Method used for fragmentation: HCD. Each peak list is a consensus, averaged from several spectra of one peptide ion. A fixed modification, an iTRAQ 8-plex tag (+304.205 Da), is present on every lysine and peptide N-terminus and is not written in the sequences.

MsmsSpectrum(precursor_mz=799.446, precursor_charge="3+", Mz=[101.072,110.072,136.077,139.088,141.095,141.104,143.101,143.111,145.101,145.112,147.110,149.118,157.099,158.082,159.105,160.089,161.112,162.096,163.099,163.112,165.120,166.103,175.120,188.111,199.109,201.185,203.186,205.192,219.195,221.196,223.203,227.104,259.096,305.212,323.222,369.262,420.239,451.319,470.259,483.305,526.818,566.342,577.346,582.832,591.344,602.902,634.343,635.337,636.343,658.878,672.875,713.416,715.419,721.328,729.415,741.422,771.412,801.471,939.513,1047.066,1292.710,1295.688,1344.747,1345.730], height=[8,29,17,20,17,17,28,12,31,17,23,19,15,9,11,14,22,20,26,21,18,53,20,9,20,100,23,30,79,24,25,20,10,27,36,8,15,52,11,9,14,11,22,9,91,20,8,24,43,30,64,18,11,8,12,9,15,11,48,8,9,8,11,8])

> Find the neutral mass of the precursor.
2395.316 Da, calculated as (m/z − 1.00728) × 3.

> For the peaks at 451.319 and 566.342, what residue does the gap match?
The gap comes to 115.023. The residue that fits is aspartate (D), residue mass 115.027.

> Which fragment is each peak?
y1 = 451.319, y2 = 566.342, y3 = 713.416, y5 = 939.513, y5 2+ = 470.259, b1 2+ = 369.262, b3 2+ = 483.305, b4 2+ = 526.818, b5 2+ = 591.344, b6 = 1344.747, b6 2+ = 672.875, b7 2+ = 729.415, b5-NH3 2+ = 582.832, imm. Y = 136.077, cleaved tag = 305.212, b6 isotope = 1345.730

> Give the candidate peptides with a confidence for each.
KNNSEYIPEFDK
Confidence: near certain

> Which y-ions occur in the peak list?
y1, y2, y3 and y5.

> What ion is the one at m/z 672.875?
m/z 672.875 = b6 2+; the first 6 residues (KNNSEY), charge 2+.

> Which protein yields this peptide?
Lipid A biosynthesis myristoyltransferase (lpxM, P24205), residues 5 to 16.

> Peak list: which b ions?
b1, b3, b4, b5, b6 and b7.